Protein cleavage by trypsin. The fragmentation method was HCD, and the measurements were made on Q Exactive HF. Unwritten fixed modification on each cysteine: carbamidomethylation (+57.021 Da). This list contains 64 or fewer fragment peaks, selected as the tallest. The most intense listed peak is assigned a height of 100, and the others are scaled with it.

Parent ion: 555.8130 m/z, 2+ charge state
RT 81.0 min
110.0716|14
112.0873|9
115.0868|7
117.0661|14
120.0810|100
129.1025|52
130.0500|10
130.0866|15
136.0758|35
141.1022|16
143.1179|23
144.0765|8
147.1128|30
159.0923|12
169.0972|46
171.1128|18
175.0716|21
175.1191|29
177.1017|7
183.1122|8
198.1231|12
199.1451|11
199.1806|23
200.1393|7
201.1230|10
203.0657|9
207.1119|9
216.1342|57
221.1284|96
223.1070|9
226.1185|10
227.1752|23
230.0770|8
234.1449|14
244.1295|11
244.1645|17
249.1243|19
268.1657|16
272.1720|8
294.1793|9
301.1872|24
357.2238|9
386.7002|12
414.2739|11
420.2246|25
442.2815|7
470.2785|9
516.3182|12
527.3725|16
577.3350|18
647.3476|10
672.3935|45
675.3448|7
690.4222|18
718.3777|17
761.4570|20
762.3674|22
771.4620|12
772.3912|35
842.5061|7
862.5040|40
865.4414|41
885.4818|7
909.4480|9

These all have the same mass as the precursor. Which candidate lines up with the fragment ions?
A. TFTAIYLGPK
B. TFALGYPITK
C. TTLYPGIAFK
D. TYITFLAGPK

Option: A; peptide: TFTAIYLGPK.

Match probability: 99%
Assignments:
y1	147.1128
y2	244.1645
y3	301.1872
y4	414.2739
y5	577.3350
y6	690.4222
y7	761.4570
y8	862.5040
b2	249.1243
y1-18	129.1025
y1-17	130.0866
a2	221.1284
int LGP	268.1657
imm F	120.0810
imm Y	136.0758